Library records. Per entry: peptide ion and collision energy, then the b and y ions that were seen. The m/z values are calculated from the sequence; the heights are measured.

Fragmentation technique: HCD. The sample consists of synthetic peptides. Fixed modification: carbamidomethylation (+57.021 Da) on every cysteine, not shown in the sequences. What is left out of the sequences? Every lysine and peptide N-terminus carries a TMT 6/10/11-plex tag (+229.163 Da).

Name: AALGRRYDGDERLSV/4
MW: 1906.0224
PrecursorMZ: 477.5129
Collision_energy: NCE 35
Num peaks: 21
118.086 50 y1
205.118 80 y2
285.522 60 b6^3
301.207 40 b1
349.729 20 b5^2
372.244 200 b2
378.219 999 b8^3
397.226 20 b9^3
427.780 30 b6^2
435.568 310 b10^3
474.303 40 y4
478.583 70 b11^3
485.328 20 b3
566.825 20 b8^2
568.311 10 b13^3
603.346 210 y5
652.849 20 b10^2
717.370 20 b11^2
718.373 30 y6
775.394 190 y7
795.421 10 b12^2

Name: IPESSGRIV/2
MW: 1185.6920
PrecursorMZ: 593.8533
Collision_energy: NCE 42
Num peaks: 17
118.086 20 y1
231.170 270 y2
343.254 969 b1
387.271 30 y3
422.730 10 y8^2
440.307 20 b2
444.293 50 y4
478.772 180 b7^2
531.325 50 y5
535.314 10 b8^2
569.350 140 b3
618.357 310 y6
656.382 80 b4
743.414 60 b5
747.400 100 y7
800.435 60 b6
844.452 999 y8

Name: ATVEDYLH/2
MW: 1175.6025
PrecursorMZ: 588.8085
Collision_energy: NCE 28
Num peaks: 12
156.077 999 y1
269.161 130 y2
301.207 20 b1
402.255 20 b2
432.224 80 y3
501.323 60 b3
547.251 20 y4
630.366 80 b4
745.393 659 b5
876.410 10 y7
908.456 759 b6
1021.540 829 b7